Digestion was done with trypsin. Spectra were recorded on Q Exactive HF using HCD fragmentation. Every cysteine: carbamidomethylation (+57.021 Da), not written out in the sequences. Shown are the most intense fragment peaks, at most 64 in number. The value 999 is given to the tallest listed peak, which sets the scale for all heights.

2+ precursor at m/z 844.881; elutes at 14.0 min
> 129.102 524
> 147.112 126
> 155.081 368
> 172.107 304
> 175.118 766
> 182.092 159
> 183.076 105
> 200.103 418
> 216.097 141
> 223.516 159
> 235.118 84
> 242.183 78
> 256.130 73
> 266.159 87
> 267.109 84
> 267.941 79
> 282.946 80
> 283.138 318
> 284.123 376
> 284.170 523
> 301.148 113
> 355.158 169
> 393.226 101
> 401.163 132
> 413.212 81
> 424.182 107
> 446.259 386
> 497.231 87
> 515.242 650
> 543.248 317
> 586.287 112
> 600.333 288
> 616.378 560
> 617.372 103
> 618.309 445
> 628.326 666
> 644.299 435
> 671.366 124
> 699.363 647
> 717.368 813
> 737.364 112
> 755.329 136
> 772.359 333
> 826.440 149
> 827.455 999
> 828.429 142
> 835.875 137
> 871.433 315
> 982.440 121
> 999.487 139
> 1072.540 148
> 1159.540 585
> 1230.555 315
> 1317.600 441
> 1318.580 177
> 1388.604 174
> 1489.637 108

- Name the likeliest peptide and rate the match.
  QATASACQVQTGSDHK (prob. 99%)

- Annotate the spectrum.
  y1-H2O at 129.102, y1 at 147.112, a2 at 172.107, b2-H2O at 182.092, b2-NH3 at 183.076, b2 at 200.103, y2-H2O at 266.159, b3-H2O at 283.138, b3-NH3 at 284.123, y2 at 284.170, b3 at 301.148, b4-NH3 at 355.158, y5 at 543.248, y6 at 644.299, y7-NH3 at 755.329, y7 at 772.359, precursor-H2O^2 at 835.875, y8 at 871.433, y9-NH3 at 982.440, y9 at 999.487, y11 at 1230.555, y12 at 1317.600, y13 at 1388.604

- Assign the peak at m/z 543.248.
  m/z 543.248: y5, the last 5 residues (GSDHK), charge 1+.

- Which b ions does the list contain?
  b2 and b3.

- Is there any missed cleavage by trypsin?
  Missed cleavages: none.

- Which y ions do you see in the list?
  y1, y2, y5, y6, y7, y8, y9, y11, y12 and y13.